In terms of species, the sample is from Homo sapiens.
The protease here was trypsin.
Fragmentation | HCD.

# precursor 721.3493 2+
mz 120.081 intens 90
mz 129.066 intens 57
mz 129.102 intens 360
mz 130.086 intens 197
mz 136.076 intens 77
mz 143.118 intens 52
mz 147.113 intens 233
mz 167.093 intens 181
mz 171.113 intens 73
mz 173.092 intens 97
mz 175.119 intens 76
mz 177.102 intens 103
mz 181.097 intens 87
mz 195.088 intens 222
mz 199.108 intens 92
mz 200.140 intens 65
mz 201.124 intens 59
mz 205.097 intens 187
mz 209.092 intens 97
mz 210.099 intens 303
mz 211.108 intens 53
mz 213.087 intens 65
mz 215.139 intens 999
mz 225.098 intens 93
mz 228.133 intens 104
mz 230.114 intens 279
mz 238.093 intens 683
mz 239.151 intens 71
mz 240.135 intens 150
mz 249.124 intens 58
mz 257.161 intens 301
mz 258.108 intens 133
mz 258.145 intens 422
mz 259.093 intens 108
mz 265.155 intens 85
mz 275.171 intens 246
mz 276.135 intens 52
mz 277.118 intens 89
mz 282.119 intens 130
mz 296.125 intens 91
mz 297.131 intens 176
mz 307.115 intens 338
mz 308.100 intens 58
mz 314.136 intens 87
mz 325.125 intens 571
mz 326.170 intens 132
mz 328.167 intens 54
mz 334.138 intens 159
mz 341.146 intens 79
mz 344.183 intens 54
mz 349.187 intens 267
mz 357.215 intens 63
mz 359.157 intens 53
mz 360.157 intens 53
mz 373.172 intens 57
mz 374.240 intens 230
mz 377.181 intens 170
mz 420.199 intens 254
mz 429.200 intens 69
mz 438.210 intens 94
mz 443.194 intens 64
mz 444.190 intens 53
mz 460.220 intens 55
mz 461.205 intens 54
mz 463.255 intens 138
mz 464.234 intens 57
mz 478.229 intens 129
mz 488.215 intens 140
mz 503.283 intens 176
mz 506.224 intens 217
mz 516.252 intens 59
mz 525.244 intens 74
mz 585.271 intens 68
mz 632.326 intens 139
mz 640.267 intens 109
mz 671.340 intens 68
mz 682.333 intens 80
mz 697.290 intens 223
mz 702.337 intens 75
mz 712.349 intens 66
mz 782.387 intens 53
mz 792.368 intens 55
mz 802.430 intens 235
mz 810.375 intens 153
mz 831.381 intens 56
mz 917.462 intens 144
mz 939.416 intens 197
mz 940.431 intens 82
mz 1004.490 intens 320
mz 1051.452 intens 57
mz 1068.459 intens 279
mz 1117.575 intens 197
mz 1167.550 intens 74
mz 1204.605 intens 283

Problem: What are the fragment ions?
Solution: 147.113: y1 +K, 275.171: y2 +Q, 374.240: y3 +V, 503.283: y4 +E, 632.326: y5 +E, 802.430: y7 +GL, 917.462: y8 +D, 1004.490: y9 +S, 1117.575: y10 +L, 1204.605: y11 +S, 671.340: y12^2 +H, 238.093: b2 +[Carbamyl]-GH, 325.125: b3 +S, 438.210: b4 +L, 525.244: b5 +S, 640.267: b6 +D, 697.290: b7 +G, 810.375: b8 +L, 939.416: b9 +E, 1068.459: b10 +E, 129.102: y1-H2O, 130.086: y1-NH3, 257.161: y2-H2O, 258.145: y2-NH3, 357.215: y3-NH3, 307.115: b3-H2O, 420.199: b4-H2O, 792.368: b8-H2O, 461.205: b9-H2O^2, 210.099: a2, 297.131: a3, 712.349: parent-H2O^2, 143.118: int(GL-CO), 171.113: int(GL), 200.140: int(VQ-CO), 201.124: int(SL), 225.098: int(HS), 228.133: int(VQ), 259.093: int(EE), 373.172: int(LSDG), 429.200: int(GLEE)

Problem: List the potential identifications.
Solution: [Carbamyl]-GHSLSDGLEEVQK (confidence 99%)

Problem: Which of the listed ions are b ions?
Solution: b2, b3, b4, b5, b6, b7, b8, b9 and b10.

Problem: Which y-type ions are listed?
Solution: y1, y2, y3, y4, y5, y7, y8, y9, y10, y11 and y12.